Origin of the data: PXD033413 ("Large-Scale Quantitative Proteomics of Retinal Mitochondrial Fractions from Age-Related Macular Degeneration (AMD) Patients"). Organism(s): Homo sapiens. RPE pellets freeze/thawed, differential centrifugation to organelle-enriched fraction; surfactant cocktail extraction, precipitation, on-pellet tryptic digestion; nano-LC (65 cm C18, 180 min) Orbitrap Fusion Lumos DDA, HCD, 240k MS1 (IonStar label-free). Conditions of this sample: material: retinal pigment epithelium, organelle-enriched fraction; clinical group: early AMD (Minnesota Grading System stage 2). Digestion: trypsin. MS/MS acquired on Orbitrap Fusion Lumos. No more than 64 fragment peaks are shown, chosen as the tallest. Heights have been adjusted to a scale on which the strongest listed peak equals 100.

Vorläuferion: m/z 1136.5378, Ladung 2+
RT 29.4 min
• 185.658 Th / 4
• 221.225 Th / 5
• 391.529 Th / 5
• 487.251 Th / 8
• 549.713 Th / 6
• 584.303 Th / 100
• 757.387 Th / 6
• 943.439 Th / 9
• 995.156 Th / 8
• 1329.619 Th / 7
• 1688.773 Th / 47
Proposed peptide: KNDKEAAGEGPALYEDPPDQK
ID confidence: 0.60
Neutral mass: 2271.061 Da
Assignments:
  487.25 y4
  584.30 y5
  1329.62 y12
  757.39 b7
  943.44 b9
  1688.77 b16